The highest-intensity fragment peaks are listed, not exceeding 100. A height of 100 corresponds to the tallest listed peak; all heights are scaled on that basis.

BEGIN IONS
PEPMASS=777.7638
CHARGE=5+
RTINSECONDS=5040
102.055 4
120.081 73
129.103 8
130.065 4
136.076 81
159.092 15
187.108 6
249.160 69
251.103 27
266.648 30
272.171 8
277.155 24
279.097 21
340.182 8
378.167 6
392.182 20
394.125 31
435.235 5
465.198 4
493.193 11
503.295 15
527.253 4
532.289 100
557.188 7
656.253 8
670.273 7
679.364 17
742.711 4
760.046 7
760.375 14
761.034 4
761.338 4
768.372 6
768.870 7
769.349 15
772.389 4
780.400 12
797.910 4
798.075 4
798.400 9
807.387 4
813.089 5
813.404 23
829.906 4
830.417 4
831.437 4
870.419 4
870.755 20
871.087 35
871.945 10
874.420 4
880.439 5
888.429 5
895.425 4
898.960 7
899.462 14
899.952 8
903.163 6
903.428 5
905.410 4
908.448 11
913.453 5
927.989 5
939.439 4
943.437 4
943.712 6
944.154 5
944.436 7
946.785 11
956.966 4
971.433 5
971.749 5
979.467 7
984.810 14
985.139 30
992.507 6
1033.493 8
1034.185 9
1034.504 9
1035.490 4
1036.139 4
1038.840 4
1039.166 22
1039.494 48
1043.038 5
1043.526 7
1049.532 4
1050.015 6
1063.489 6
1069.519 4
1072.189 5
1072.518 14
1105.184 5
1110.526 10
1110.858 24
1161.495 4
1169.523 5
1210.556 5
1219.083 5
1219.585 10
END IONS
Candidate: IYDYDVYNDLGDPDKGEN[+0.9840]HARPVLGGN[+0.9840]DTFPYPR (0.55); alternatively IYDYDVYNDLGDPDKGEN[+0.9840]HARPVLGGNDTFPYPR via the M+1 peak (0.15); alternatively IYDYDVYN[+0.9840]DLGDPDKGENHARPVLGGNDTFPYPR via the M+1 peak (0.10); alternatively IYDYDVYN[+0.9840]DLGDPDKGENHARPVLGGN[+0.9840]DTFPYPR (0.05)
Measured neutral mass: 3883.783 Da
Peak labels for the leading candidate: 272.171 -> y2+; 435.235 -> y3+; 532.289 -> y4+; 266.648 -> y4++; 679.364 -> y5+; 340.182 -> y5++; 780.400 -> y6+; 895.425 -> y7+; 899.462 -> y16++; 956.966 -> y17++; 1050.015 -> y19++; 871.087 -> y24+++; 985.139 -> y27+++; 1039.494 -> y28+++; 1072.518 -> y29+++; 1110.858 -> y30+++; 277.155 -> b2+; 392.182 -> b3+; 670.273 -> b5+; 769.349 -> b6+; 1161.495 -> b9+; 1219.585 -> y11-H2O+; 249.160 -> a2+; 251.103 -> internal-YD-CO; 279.097 -> internal-YD; 378.167 -> internal-YDV; 394.125 -> internal-DYD; 493.193 -> internal-DYDV; 557.188 -> internal-YDYD; 102.055 -> imm E; 120.081 -> imm F; 136.076 -> imm Y

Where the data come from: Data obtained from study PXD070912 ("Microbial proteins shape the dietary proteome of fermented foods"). Sample details: material: tempeh; extract: SDS lysate, S-Trap tryptic peptides. Digest: trypsin. Instrument: Orbitrap Exploris 480 (fragmentation by HCD).